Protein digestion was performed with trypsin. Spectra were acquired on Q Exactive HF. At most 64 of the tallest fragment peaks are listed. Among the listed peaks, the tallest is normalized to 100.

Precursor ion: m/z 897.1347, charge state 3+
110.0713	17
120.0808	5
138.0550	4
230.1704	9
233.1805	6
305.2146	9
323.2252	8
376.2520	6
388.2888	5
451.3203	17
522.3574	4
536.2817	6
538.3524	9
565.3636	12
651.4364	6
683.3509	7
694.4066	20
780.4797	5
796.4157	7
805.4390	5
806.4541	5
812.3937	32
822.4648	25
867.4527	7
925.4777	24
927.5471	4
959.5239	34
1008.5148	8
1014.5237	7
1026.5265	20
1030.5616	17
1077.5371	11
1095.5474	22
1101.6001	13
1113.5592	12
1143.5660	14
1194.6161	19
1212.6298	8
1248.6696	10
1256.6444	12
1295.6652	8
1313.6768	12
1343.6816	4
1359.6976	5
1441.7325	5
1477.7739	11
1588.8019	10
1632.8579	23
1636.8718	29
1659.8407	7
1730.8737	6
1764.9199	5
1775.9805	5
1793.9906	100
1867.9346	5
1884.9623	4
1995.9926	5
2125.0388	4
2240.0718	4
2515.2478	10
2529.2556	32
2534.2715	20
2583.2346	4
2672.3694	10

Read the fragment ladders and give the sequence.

From precursor m/z 897.1347 and charge 3+, the neutral mass comes to 2688.382 Da.

The y ladder begins at 19.018 (water plus a proton) and is read from the C-terminus:
y1 451.3203: +432.3025 = K(+304.21)
y2 565.3636: +114.0433 = N
y3 694.4066: +129.0430 = E
y4 822.4648: +128.0582 = Q
y5 959.5239: +137.0591 = H
y6 1030.5616: +71.0377 = A
y7 1101.6001: +71.0385 = A
y8 1248.6696: +147.0695 = F
y10 1477.7739: +229.1043 = a mass that would fit Q + T
y? 1764.9199: +287.1460 = a mass that would fit M + R, or T + W
Delta (MH+ - last y): 924.47 = a gap, left open

b ions, from the N-terminus, starting at a proton (1.007):
b1 376.2520: +375.2447 = A with the terminal +304.21
b2 536.2817: +160.0297 = C(+57.02)
b3 683.3509: +147.0692 = F
b4 812.3937: +129.0428 = E
b5 925.4777: +113.0840 = L/I
b6 1026.5265: +101.0488 = T
b7 1113.5592: +87.0327 = S
b8 1212.6298: +99.0706 = V
b9 1313.6768: +101.0470 = T
b10 1441.7325: +128.0557 = Q
b11 1588.8019: +147.0694 = F
b12 1659.8407: +71.0388 = A
b13 1730.8737: +71.0330 = A
b14 1867.9346: +137.0609 = H
b15 1995.9926: +128.0580 = Q
b16 2125.0388: +129.0462 = E
What is left from the last b ion to MH+ less water: 546.34 = a mass that would fit K(+304.21) + N

The peptide assignment is [TMTpro]-AC[Carbamidomethyl]FELTSVTQFAAHQENK[TMTpro], for which the calculated mass is 2688.383 Da. Caveat: nothing in these steps tells L from I.

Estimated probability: 99%
Peaks accounted for: {"imm. H": 110.0713, "imm. F": 120.0808, "whole tag": 305.2146, "b1": 376.2520, "y1": 451.3203, "b2": 536.2817, "y2": 565.3636, "b3": 683.3509, "y3": 694.4066, "y4-17": 805.4390, "b4": 812.3937, "y4": 822.4648, "b5": 925.4777, "y5": 959.5239, "b6-18": 1008.5148, "b6": 1026.5265, "y6": 1030.5616, "b7-18": 1095.5474, "y7": 1101.6001, "b7": 1113.5592, "b8-18": 1194.6161, "b8": 1212.6298, "y8": 1248.6696, "b9-18": 1295.6652, "b9": 1313.6768, "y9-17": 1359.6976, "b10": 1441.7325, "y10": 1477.7739, "b11": 1588.8019, "b12": 1659.8407, "b13": 1730.8737, "y13": 1764.9199, "b14": 1867.9346, "b15": 1995.9926, "b16": 2125.0388}